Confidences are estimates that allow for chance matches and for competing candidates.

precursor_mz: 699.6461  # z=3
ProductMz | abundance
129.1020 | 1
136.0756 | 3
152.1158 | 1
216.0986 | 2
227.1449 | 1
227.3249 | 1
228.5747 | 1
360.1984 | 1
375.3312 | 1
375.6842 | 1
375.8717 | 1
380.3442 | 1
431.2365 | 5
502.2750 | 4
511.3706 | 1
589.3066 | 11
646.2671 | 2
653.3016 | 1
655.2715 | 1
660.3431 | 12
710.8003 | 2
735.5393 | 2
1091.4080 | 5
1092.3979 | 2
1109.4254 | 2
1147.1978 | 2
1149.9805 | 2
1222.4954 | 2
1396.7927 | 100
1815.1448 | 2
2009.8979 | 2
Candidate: EGYGYGHESELSQASAAARN
Posterior probability: 90%
Mods: none
Formula: C87H129N27O34
Theoretical neutral mass: 2095.9195 Da
Intensity explained: 28%
Bond coverage: 8 of 19
Order not fixed by the main ion series: E1-E10, A18-N20
Ion assignments: 136.08 (imm. Y); 360.20 (y3); 431.24 (y4); 502.28 (y5); 589.31 (y6); 646.27 (b12-H2O 2+); 655.27 (b12 2+); 660.34 (y7); 1091.41 (b10-H2O); 1109.43 (b10); 1222.50 (b11)

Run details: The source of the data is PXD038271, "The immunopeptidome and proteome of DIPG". The sample was taken from Homo sapiens. Immunopeptidomics of patient-derived diffuse intrinsic pontine glioma (DIPG) cell lines to find HLA class I-presented peptide targets for immunotherapy. Four HLA-A*02:01-positive cell lines were lysed and HLA complexes captured sequentially, first with the anti-HLA-A2 antibody BB7.2, then with the pan class I antibody W6/32, giving one run per antibody per line. Cell pellets lysed in IGEPAL buffer; serial immunoaffinity capture (BB7.2 then W6/32); acid elution, 5 kDa filter, C18 desalting, iRT spike; nanoLC-MS/MS on Q Exactive Plus, DDA, HCD. Experimental condition: strain: SU-DIPG35; material: cultured cells; health: diffuse intrinsic pontine glioma; medium: tumor stem medium; extract: HLA-A2 peptide pull-down (BB7.2); method: Q Exactive Plus, nanoLC-MS/MS DDA. Was there a digestion step? No, the peptides were measured without protease treatment.